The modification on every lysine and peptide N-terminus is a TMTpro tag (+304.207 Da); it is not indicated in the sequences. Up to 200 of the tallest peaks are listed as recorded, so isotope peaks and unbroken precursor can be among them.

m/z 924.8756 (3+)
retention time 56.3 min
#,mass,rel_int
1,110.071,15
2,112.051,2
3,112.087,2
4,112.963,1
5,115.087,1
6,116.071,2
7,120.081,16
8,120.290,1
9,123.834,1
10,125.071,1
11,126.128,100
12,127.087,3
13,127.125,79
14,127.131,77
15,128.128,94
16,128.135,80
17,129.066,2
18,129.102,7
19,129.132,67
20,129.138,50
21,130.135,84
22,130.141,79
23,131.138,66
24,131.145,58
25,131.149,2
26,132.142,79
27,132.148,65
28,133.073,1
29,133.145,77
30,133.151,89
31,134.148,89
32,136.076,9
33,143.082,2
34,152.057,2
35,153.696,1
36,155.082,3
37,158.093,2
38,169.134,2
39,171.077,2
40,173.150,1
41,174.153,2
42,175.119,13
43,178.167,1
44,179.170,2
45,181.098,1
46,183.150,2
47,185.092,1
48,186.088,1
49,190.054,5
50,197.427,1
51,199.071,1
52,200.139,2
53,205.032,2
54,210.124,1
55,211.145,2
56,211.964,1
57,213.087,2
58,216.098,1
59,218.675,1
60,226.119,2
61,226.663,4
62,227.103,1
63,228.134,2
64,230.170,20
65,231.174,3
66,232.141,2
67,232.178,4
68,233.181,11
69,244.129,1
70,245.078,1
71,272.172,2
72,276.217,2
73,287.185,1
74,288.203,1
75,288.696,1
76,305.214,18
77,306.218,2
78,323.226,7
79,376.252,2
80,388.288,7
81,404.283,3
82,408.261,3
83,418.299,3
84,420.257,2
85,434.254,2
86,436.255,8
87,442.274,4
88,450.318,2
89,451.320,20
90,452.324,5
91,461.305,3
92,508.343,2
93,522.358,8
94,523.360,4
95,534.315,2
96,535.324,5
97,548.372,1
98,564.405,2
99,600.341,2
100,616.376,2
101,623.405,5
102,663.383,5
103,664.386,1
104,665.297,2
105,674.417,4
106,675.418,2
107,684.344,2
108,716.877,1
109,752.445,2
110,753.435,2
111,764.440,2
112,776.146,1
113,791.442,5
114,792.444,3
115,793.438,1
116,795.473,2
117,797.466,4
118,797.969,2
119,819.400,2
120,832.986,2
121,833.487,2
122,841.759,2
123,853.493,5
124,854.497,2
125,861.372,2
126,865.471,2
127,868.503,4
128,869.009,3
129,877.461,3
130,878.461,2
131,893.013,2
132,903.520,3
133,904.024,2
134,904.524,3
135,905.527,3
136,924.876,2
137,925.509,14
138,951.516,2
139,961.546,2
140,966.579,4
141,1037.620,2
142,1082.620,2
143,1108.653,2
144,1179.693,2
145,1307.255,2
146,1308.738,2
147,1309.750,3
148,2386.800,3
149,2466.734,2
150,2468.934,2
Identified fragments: reporter 126.128, reporter 127.125, reporter 127.131, reporter 128.128, reporter 128.135, reporter 129.132, reporter 129.138, reporter 130.135, reporter 130.141, reporter 131.138, reporter 131.145, reporter 131.149, reporter 132.142, reporter 132.148, reporter 133.145, reporter 133.151, reporter 134.148, cleaved tag 305.214, cleaved tag M+1 306.218, a1 408.261, b1 436.255, y1 451.320, y1 M+1 452.324, y2 522.358, y2 M+1 523.360, b2 535.324, y3 623.405, b3 663.383, b3 M+1 664.386, y4 752.445, b4 791.442, b4 M+1 792.444, b9 2+ 797.466, b9 2+ M+1 797.969, b10 2+ 832.986, b10 2+ M+1 833.487, y5 853.493, y5 M+1 854.497, b11 2+ 868.503, b11 2+ M+1 869.009, parent 3+ 924.876, b6 961.546, y6 966.579, y7 1037.620, y8 1108.653, y9 1179.693, y10 1308.738, y10 M+1 1309.750
Top candidate: MVQQLGKAEAAALTETAK - firm, 99%
Modified residues: only the fixed ones | Monoisotopic mass: 2771.6037 Da | Matched intensity: 82% | Cleavages seen: 15 of 17 | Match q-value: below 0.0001 | Protein: ATP-binding cassette sub-family C member 4 (ABCC4, O15439) | Species: Homo sapiens | Order not fixed by the main ion series: L5-G6, K7-A8

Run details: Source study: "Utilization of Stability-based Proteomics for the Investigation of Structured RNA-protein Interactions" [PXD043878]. organism=Homo sapiens. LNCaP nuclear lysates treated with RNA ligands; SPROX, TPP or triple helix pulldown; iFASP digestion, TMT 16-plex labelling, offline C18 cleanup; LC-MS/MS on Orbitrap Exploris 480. Recorded for this sample: strain: LNCaP; material: nuclear lysate. The digest was prepared with trypsin. Which instrument and fragmentation? Orbitrap Exploris 480 and HCD.